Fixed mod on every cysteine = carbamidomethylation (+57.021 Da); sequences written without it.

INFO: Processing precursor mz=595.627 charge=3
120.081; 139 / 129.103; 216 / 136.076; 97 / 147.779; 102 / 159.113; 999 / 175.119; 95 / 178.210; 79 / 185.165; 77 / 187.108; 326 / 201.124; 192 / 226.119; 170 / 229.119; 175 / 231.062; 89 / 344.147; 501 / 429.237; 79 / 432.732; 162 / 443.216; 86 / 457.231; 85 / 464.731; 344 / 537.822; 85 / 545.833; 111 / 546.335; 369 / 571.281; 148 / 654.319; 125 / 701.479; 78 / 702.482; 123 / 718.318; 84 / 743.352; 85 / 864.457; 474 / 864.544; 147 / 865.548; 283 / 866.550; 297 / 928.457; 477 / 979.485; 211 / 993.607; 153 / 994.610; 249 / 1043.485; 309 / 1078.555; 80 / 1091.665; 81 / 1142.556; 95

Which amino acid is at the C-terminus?
Arginine (R).

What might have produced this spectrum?
#1 SVIDDLVDPLM(ox)HCVR - 99%

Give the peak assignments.
ion	m/z
y1	175.12
y4	571.28
y5	718.32
y7	928.46
y7++	464.73
y8	1043.49
y9	1142.56
y12++	743.35
b2	187.11
y5-CH4SO	654.32
y7-CH4SO	864.46
y7-CH4SO++	432.73
y8-CH4SO	979.49
y9-CH4SO	1078.56
a2	159.11
int(IDD)	344.15
int(VIDD)	443.22
int(IDDL)	457.23

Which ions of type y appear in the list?
y1, y4, y5, y7, y8, y9 and y12.

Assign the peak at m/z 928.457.
The ion y7 accounts for m/z 928.457: the last 7 residues (PLMHCVR), charge 1+.

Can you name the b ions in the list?
b2.

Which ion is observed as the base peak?
The annotation at m/z 159.113 is a2, which stands for the first 2 residues (SV), charge 1+, minus CO.